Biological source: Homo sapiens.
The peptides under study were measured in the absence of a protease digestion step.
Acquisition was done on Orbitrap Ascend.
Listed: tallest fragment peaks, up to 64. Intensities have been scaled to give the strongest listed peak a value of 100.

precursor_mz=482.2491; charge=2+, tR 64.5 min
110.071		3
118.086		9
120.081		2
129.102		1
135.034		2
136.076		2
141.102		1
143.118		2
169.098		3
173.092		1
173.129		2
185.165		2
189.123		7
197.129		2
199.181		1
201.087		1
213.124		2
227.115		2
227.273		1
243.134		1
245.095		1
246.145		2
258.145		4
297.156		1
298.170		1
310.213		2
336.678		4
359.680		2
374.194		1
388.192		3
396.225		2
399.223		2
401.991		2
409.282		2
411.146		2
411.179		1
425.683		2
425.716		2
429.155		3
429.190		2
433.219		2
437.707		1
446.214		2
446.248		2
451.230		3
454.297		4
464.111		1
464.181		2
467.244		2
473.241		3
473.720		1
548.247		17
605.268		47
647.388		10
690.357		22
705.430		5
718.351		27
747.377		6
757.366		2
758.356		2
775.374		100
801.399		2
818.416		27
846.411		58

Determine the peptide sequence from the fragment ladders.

Precursor at m/z 482.2491 and 2+, hence neutral mass 962.484 Da.

y ladder, starting at 19.018 for water plus a proton, read from the C-terminus:
y1 118.086: +99.068 = V
y2 189.123: +71.037 = A
y3 246.145: +57.022 = G
From: last y ion; to: whole peptide (MH+); difference: 717.35 = residues left unassigned

Beginning at a proton (1.007), read the b ions from the N-terminus:
b? 433.219: +432.212 = residues left unassigned
b? 548.247: +115.028 = D
b? 605.268: +57.021 = G
b? 718.351: +113.083 = L/I
b? 775.374: +57.023 = G
b? 846.411: +71.037 = A
Remainder from the last b ion to MH+ minus water: 99.07 = V

So far the sequence reads [432.212 Da]DGLGAV, with masses in place of the unread parts. L stands for leucine or isoleucine, which have the same mass.

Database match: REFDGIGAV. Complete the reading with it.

432.212 Da is REF, whose residues add up to 432.212.
Whole peptide: calculated 962.482 Da, measured 962.484.

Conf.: confident, 99%
What each peak is: 118.086 (y1), 120.081 (Imm-F), 189.123 (y2), 246.145 (y3), 359.680 (b6++), 388.192 (b7++), 433.219 (b3), 473.241 (precursor-H2O++), 548.247 (b4), 605.268 (b5), 690.357 (a6), 718.351 (b6), 747.377 (a7), 757.366 (b7-H2O), 775.374 (b7), 818.416 (a8), 846.411 (b8)
Probably co-isolated: VPIVPQAPAA [z=2] - 197.129 (b2), 258.145 (y3), 310.213 (b3), 409.282 (b4), 705.430 (b7)